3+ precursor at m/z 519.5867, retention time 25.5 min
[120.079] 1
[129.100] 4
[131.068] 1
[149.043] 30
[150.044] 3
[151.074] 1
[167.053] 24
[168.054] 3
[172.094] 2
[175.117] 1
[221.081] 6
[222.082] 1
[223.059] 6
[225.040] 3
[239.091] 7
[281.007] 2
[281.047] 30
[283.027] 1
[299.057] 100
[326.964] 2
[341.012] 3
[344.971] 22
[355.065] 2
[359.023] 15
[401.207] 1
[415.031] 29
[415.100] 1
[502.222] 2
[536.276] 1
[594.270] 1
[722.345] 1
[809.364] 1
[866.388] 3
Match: QQLPSHGSSSFPER (prob. 0.90)
Molecular formula: C66H101N21O23
Calculated mass: 1555.7379 Da
Precursor mass error: +0.2 ppm
Intensity explained: 4%
Measured neutral mass: 1555.738 Da
Order taken from the database: Q1-L3, P4-S5, S9-F11, P12-E13
Fragment assignments:
mz,ion
866.388,y8
502.222,y9^2+
401.207,y3
175.117,y1
722.345,y6
809.364,y7
536.276,b5-H2O
594.270,y11^2+
120.079,F immonium

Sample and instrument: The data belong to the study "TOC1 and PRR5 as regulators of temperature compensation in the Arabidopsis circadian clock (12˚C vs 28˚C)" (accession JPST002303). Source organism: Arabidopsis thaliana. Peptides were generated by digestion with trypsin. Peptides were fragmented with HCD and the spectra were recorded on Orbitrap Exploris 480.